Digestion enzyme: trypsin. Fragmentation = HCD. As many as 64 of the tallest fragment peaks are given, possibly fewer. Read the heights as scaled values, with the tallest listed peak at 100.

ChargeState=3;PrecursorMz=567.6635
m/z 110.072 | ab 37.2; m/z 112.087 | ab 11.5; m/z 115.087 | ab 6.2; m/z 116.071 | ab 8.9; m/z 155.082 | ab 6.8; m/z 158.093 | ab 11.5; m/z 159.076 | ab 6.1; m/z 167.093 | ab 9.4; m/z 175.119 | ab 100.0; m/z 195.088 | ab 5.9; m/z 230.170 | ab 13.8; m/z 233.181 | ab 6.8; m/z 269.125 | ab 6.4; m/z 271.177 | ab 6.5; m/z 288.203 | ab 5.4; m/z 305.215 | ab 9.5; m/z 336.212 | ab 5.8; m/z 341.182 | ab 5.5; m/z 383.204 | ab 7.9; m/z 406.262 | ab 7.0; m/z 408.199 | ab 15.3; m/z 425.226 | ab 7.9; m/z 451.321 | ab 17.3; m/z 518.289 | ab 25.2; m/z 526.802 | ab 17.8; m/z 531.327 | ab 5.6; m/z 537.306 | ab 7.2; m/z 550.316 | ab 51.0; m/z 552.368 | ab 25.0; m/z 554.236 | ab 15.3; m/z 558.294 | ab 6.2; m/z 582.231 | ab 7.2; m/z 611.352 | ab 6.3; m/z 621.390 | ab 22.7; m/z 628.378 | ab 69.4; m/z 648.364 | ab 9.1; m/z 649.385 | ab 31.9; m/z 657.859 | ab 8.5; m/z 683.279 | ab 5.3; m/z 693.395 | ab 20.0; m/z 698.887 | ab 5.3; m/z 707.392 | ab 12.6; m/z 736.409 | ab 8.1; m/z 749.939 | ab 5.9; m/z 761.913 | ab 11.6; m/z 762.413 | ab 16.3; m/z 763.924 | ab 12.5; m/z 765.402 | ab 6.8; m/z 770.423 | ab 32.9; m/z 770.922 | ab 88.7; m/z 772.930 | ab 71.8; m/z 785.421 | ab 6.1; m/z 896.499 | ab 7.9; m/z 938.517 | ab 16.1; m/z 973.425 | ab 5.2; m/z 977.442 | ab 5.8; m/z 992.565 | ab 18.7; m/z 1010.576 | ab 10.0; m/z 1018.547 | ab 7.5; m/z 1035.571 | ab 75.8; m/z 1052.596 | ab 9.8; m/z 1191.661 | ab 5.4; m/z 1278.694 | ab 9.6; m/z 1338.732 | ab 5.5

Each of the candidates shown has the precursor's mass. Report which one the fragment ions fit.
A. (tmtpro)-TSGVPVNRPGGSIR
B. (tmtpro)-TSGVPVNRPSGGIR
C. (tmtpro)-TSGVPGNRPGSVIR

Option C: (tmtpro)-TSGVPGNRPGSVIR.

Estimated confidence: 99%
Ions assigned: y1 175.119; y2 288.203; y5 531.327; y6 628.378; y10 1052.596; y10++ 526.802; y13++ 648.364; b1 406.262; b3 550.316; b4 649.385; b8++ 537.306; b11++ 657.859; b12++ 707.392; y1-NH3 158.093; y2-NH3 271.177; y6-NH3 611.352; y9-NH3 938.517; y10-NH3 1035.571; y10-NH3++ 518.289; y12-NH3 1191.661; y13-NH3 1278.694; a4 621.390; internal PG 155.082; internal PGN 269.125; internal SGVP 341.182; internal PGNR 425.226; Imm-R-NH3 112.087; cleaved tag 305.215